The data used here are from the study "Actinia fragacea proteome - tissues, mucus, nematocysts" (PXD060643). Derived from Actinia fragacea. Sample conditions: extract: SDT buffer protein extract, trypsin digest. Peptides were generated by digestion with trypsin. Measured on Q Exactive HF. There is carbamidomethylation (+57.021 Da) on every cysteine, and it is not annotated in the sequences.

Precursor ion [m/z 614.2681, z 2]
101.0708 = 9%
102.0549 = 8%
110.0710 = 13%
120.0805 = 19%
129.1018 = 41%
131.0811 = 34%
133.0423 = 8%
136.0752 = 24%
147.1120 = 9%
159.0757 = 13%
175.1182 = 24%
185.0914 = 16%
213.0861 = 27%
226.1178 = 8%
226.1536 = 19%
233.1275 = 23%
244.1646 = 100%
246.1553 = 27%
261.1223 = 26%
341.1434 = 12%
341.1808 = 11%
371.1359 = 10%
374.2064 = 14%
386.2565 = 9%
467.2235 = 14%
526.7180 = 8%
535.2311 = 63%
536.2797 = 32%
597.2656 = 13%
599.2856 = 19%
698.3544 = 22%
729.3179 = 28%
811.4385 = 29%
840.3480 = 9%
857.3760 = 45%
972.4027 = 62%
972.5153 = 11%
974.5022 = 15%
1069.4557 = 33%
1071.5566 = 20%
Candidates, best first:
1) SAPDQDFYER | firm, 99%
Precursor error: +1.0 ppm
Share of listed intensity explained: 50%
Backbone bonds with an ion: 6 of 9
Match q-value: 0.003
From protein: Trichohyalin-like isoform X1 (LOC116302387, A0A6P8IMB6)
Specificity: one end was not made by the enzyme
Peak identities: 101.0708 [Imm-Q], 102.0549 [Imm-E], 120.0805 [Imm-F], 131.0811 [a(2)], 136.0752 [Imm-Y], 159.0757 [b(2)], 175.1182 [y(1)], 185.0914 [int. PD-CO], 213.0861 [int. PD], 341.1434 [int. PDQ], 467.2235 [y(3)], 526.7180 [y(8)-NH3(2+)], 535.2311 [y(8)(2+)], 597.2656 [y(4)-NH3], 729.3179 [y(5)], 840.3480 [y(6)-NH3], 857.3760 [y(6)], 972.4027 [y(7)], 1069.4557 [y(8)]